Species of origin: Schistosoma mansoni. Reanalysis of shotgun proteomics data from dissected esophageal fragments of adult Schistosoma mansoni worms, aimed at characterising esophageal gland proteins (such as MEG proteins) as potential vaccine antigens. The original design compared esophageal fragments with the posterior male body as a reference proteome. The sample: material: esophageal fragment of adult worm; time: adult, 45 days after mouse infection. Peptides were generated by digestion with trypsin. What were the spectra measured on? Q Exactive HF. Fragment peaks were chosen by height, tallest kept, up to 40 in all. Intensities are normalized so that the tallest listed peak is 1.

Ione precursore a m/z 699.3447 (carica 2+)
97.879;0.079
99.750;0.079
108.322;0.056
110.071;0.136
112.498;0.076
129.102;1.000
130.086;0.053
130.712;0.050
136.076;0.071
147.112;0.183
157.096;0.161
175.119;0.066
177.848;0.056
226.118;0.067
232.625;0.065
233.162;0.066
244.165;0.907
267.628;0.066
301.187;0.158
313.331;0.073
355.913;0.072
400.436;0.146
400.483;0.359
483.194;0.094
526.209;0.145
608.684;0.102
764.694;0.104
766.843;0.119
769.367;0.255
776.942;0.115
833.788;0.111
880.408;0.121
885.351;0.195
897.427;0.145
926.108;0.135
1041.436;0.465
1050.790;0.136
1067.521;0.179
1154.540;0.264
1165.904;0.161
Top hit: GVSSGIQHC[Carbamidomethyl]DIPK, probability 0.99
PTMs: carbamidomethylation on C9
Molecular formula: C58H96N18O20S
Calculated monoisotopic mass: 1396.6769 Da
Intensity explained: 59%
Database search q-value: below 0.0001
Species: Schistosoma mansoni
Neutral mass: 1396.675 Da
Fragment assignments: imm H (110.071), a2+ (129.102), y1-NH3+ (130.086), y1+ (147.112), b2+ (157.096), b3-H2O+ (226.118), y2+ (244.165), internal-HC[Carbamidomethyl]DI (526.209), y6+ (769.367), y7-NH3+ (880.408), y7+ (897.427), b10+ (1041.436), y9+ (1067.521), b11+ (1154.540)